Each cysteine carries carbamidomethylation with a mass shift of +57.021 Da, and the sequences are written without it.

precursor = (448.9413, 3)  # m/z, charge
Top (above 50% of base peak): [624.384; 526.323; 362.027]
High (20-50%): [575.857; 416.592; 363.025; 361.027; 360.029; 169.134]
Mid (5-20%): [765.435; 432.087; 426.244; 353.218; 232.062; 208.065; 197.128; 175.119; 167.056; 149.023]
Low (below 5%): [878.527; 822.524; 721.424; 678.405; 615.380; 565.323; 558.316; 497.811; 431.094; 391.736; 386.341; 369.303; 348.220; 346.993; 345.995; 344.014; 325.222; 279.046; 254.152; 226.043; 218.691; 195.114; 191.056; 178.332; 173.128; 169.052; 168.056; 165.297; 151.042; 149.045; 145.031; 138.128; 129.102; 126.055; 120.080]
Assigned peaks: PV-CO internal = 169.13 | y(1) = 175.12 | b(2) = 195.11 | PV internal = 197.13 | PVG internal = 254.15 | y(6)²⁺ = 348.22 | PVGV internal = 353.22 | y(7)²⁺ = 391.74 | y(12)³⁺ = 416.59 | y(4) = 426.24 | y(9)²⁺ = 497.81 | y(10)²⁺ = 526.32 | y(5)-NH3 = 565.32 | y(11)²⁺ = 575.86 | y(12)-H2O²⁺ = 615.38 | y(12)²⁺ = 624.38 | y(6)-NH3 = 678.41 | y(7)-NH3 = 765.44 | y(8)-NH3 = 878.53
Best candidate: PPVGVLSLRPPGR, probability 99%
PTMs: none; Chemical formula: C61H105N19O15; Monoisotopic mass: 1343.8038 Da; Share of listed intensity explained: 56%; Backbone bonds with an ion: 8 of 12; From protein: Tuberoinfundibular peptide of 39 residues (PTH2, Q96A98); Protein positions: 37-49; Protein's organism: Homo sapiens

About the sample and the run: The sample was sourced from Homo sapiens. Fragmentation was carried out by HCD.